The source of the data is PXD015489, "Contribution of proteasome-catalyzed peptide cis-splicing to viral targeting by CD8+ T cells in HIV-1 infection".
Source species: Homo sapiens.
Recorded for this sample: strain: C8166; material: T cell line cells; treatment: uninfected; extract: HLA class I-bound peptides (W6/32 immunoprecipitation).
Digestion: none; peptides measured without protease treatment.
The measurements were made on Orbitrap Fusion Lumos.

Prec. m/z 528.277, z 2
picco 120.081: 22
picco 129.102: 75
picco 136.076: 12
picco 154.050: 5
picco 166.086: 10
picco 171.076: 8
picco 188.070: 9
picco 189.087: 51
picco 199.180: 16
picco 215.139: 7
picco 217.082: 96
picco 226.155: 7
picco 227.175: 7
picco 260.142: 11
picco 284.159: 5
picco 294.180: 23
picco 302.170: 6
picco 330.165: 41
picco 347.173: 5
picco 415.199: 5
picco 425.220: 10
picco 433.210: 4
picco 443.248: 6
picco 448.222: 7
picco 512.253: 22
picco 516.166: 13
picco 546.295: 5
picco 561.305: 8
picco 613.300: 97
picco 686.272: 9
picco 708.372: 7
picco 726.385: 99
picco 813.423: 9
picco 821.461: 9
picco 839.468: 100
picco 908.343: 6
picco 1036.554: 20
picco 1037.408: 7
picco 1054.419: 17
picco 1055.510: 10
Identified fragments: y1 +F (166.09), y2 +K (294.18), y3 +M (425.22), y4 +S (512.25), y5 +T (613.30), y6 +I (726.39), y7 +I (839.47), b2 +SE (217.08), b3 +I (330.17), b4 +I (443.25), y6-H2O (708.37), y7-H2O (821.46), a2 (189.09), a3 (302.17), internal II-CO (199.18), internal IT (215.14), internal II (227.18), internal MK (260.14), internal SMK (347.17), internal ITSM (433.21), internal TSMK (448.22), imm. F (120.08)
Candidate peptides:
1) SEIITSMKF, high
Molecular formula: C47H78N10O15S; Calculated mass: 1054.5369 Da; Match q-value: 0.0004; Protein: WD repeat-containing protein 62 (WDR62, O43379); Protein positions: 715-723; Taxon: Homo sapiens; Residues the ladder does not order: S1-E2